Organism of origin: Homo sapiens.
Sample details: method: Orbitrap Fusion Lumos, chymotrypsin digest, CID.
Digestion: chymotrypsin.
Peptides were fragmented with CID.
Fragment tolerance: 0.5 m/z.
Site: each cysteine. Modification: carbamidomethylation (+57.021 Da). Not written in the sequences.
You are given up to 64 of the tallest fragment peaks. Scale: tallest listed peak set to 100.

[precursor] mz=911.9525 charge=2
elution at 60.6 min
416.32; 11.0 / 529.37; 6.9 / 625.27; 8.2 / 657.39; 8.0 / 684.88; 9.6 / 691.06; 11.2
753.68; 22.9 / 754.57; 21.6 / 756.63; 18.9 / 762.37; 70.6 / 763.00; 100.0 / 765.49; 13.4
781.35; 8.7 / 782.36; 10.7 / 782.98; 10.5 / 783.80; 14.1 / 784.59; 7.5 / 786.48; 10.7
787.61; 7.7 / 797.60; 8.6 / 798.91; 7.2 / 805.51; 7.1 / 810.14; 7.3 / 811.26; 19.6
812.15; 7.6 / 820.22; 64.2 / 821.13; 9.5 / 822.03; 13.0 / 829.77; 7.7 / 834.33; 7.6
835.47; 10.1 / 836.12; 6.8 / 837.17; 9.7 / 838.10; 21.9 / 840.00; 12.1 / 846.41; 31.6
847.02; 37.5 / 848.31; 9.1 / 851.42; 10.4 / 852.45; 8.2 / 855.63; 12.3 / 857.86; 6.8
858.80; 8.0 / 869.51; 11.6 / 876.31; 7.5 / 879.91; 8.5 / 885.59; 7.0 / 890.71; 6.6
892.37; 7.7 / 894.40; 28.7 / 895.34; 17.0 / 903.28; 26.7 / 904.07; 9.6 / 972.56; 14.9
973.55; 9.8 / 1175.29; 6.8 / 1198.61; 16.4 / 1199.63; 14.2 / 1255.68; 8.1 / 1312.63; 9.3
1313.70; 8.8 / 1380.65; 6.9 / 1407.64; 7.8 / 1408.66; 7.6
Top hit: LADPNGGPEGEEQIRGAL (prob. 0.99)
PTMs: none; Formula: C76H123N23O29; Precursor error: +2.6 ppm; Matched intensity: 37%; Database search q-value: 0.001; Protein match: Vinculin (VCL, P18206); Organism: Homo sapiens; Order not shown by the fragments: P4-N5, P8-E9, G10-E11, R15-L18
Explained peaks:
416.32; 11.0 [y4] / 529.37; 6.9 [y5] / 625.27; 8.2 [b7] / 657.39; 8.0 [y6] / 684.88; 9.6 [n/a] / 691.06; 11.2 [n/a]
753.68; 22.9 [n/a] / 754.57; 21.6 [n/a] / 756.63; 18.9 [n/a] / 762.37; 70.6 [y15^2+] / 763.00; 100.0 [n/a] / 765.49; 13.4 [n/a]
781.35; 8.7 [n/a] / 782.36; 10.7 [n/a] / 782.98; 10.5 [n/a] / 783.80; 14.1 [n/a] / 784.59; 7.5 [n/a] / 786.48; 10.7 [y7]
787.61; 7.7 [n/a] / 797.60; 8.6 [n/a] / 798.91; 7.2 [n/a] / 805.51; 7.1 [n/a] / 810.14; 7.3 [n/a] / 811.26; 19.6 [n/a]
812.15; 7.6 [n/a] / 820.22; 64.2 [y16^2+] / 821.13; 9.5 [n/a] / 822.03; 13.0 [n/a] / 829.77; 7.7 [n/a] / 834.33; 7.6 [b9-NH3]
835.47; 10.1 [n/a] / 836.12; 6.8 [n/a] / 837.17; 9.7 [n/a] / 838.10; 21.9 [n/a] / 840.00; 12.1 [n/a] / 846.41; 31.6 [b17^2+ or y17-H2O^2+]
847.02; 37.5 [n/a] / 848.31; 9.1 [n/a] / 851.42; 10.4 [b9] / 852.45; 8.2 [n/a] / 855.63; 12.3 [y17^2+] / 857.86; 6.8 [n/a]
858.80; 8.0 [n/a] / 869.51; 11.6 [n/a] / 876.31; 7.5 [n/a] / 879.91; 8.5 [n/a] / 885.59; 7.0 [n/a] / 890.71; 6.6 [n/a]
892.37; 7.7 [n/a] / 894.40; 28.7 [n/a] / 895.34; 17.0 [n/a] / 903.28; 26.7 [precursor-H2O^2+] / 904.07; 9.6 [n/a] / 972.56; 14.9 [y9]
973.55; 9.8 [y9 isotope] / 1175.29; 6.8 [n/a] / 1198.61; 16.4 [y11] / 1199.63; 14.2 [y11 isotope] / 1255.68; 8.1 [y12] / 1312.63; 9.3 [y13]
1313.70; 8.8 [y13 isotope] / 1380.65; 6.9 [n/a] / 1407.64; 7.8 [b14] / 1408.66; 7.6 [n/a]